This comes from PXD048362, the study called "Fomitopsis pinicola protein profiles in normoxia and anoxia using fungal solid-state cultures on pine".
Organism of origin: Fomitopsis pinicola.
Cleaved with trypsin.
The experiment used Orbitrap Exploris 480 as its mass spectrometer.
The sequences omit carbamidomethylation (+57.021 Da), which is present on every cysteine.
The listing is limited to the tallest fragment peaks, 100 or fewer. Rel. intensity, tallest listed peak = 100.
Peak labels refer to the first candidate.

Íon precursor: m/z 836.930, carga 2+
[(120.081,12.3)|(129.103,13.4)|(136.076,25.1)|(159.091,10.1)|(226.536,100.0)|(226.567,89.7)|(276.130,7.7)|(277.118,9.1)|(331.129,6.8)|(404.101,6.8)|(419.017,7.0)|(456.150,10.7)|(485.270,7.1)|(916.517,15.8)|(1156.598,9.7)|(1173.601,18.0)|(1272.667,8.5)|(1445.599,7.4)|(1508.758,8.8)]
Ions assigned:
| m/z | ion |
|---|---|
| 916.52 | y8 |
| 1156.60 | y10-NH3 |
| 1173.60 | y10 |
| 1272.67 | y11 |
Sequence: NGQTVQEAIEDIVTR 0.60 / something unlisted 0.40